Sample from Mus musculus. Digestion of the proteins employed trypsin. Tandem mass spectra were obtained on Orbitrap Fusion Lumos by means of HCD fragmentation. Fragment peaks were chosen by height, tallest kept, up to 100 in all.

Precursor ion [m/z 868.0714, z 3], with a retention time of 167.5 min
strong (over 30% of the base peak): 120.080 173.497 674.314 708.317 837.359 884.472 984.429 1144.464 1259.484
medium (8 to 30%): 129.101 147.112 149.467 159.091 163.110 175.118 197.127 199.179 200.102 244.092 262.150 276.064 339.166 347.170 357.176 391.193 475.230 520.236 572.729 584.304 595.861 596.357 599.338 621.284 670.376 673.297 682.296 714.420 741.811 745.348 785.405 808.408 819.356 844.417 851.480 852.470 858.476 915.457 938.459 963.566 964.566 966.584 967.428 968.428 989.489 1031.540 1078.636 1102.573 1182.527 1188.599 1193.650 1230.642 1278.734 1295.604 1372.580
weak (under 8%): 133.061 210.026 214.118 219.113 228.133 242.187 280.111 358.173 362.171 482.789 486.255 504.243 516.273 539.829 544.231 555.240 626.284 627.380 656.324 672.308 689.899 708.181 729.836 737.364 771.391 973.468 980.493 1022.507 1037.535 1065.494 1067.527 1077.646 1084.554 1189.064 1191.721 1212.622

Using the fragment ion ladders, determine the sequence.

The neutral mass calculated from the precursor m/z 868.0714 and charge 3+ is 2601.192 Da.

Beginning at water plus a proton (19.018), read the y ions from the C-terminus:
y1 175.118: +156.100 = R
y2 262.150: +87.032 = S
y3 391.193: +129.043 = E
y4 520.236: +129.043 = E
y5 621.284: +101.048 = T
y6 708.317: +87.033 = S
y7 837.359: +129.042 = E
y8 984.429: +147.070 = F
y9 1144.464: +160.035 = C(+57.02)
y10 1259.484: +115.020 = D
y11 1372.580: +113.096 = L/I
From the final y ion to the full peptide (MH+): 1229.62 = an unread stretch

Start at 1.007 (a proton) and follow the b series from the N-terminus:
b2 242.187: +241.180 = tentatively K + L/I, order unknown
b4 486.255: +244.068 = tentatively D + E, order unknown
b5 599.338: +113.083 = L/I
b6 670.376: +71.038 = A
b7 785.405: +115.029 = D
b8 884.472: +99.067 = V
b9 1031.540: +147.068 = F
b10 1102.573: +71.033 = A
b11 1230.642: +128.069 = Q

These singly charged ions give only part of the sequence: [gap 241.180][gap 244.068]LADVFAQLDC[Carbamidomethyl]FESTEESR. L = Leu or Ile.

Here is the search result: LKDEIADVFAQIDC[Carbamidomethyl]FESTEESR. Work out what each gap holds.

Gap 241.180 -> LK (241.179)
Gap 244.068 -> DE (244.070)
Total: 2601.190 Da calculated, 2601.192 Da from the precursor.

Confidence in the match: high, 99%
Fragment annotation: 175.118 (y1 +R); 262.150 (y2 +S); 391.193 (y3 +E); 520.236 (y4 +E); 621.284 (y5 +T); 708.317 (y6 +S); 837.359 (y7 +E); 984.429 (y8 +F); 1144.464 (y9 +C[Carbamidomethyl]); 572.729 (y9++); 1259.484 (y10 +D); 1372.580 (y11 +I); 242.187 (b2 +LK); 486.255 (b4 +DE); 599.338 (b5 +I); 670.376 (b6 +A); 785.405 (b7 +D); 884.472 (b8 +V); 1031.540 (b9 +F); 516.273 (b9++); 1102.573 (b10 +A); 1230.642 (b11 +Q); 819.356 (y7-H2O); 741.811 (y12-H2O++); 1212.622 (b11-H2O); 200.102 (internal AQ); 219.113 (internal FA); 276.064 (internal DC[Carbamidomethyl]); 347.170 (internal FAQ); 357.176 (internal QID); 362.171 (internal DVF); 120.080 (imm(F))